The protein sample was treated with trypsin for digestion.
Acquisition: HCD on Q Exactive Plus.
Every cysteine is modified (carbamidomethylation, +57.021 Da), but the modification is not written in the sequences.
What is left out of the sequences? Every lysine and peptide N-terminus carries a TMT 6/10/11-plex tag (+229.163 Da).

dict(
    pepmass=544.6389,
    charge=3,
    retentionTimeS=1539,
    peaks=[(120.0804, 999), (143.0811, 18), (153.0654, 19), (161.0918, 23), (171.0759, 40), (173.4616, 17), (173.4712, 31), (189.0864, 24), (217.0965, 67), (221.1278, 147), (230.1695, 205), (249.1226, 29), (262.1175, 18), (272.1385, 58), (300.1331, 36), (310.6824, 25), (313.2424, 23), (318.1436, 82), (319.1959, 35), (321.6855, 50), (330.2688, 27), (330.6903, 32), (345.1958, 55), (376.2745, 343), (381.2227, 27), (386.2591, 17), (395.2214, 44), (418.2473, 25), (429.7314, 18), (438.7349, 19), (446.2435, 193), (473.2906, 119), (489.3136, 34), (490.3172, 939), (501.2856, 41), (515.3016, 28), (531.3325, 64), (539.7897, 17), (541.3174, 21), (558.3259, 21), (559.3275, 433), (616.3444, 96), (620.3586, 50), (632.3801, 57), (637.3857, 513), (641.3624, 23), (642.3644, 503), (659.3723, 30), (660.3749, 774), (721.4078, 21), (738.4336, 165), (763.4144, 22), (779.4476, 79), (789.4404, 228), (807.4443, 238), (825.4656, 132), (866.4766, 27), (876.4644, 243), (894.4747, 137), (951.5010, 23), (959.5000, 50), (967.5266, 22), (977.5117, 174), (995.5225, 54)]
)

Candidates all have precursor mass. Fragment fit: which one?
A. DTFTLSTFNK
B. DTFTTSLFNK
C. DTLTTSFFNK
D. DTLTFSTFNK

DTLTFSTFNK (D).

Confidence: 0.99
Peak annotations: 376.2745 [y1 +K]; 490.3172 [y2 +N]; 637.3857 [y3 +F]; 319.1959 [y3++]; 738.4336 [y4 +T]; 825.4656 [y5 +S]; 345.1958 [b1 +D]; 446.2435 [b2 +T]; 559.3275 [b3 +L]; 660.3749 [b4 +T]; 807.4443 [b5 +F]; 894.4747 [b6 +S]; 995.5225 [b7 +T]; 473.2906 [y2-NH3]; 620.3586 [y3-NH3]; 310.6824 [y3-NH3++]; 721.4078 [y4-NH3]; 541.3174 [b3-H2O]; 642.3644 [b4-H2O]; 876.4644 [b6-H2O]; 977.5117 [b7-H2O]; 418.2473 [a2]; 531.3325 [a3]; 632.3801 [a4]; 779.4476 [a5]; 866.4766 [a6]; 967.5266 [a7]; 161.0918 [internal ST-CO]; 171.0759 [internal ST-H2O]; 189.0864 [internal ST]; 221.1278 [internal TF-CO]; 249.1226 [internal TF]; 262.1175 [internal FN]; 120.0804 [Imm-F]; 230.1695 [cleaved tag]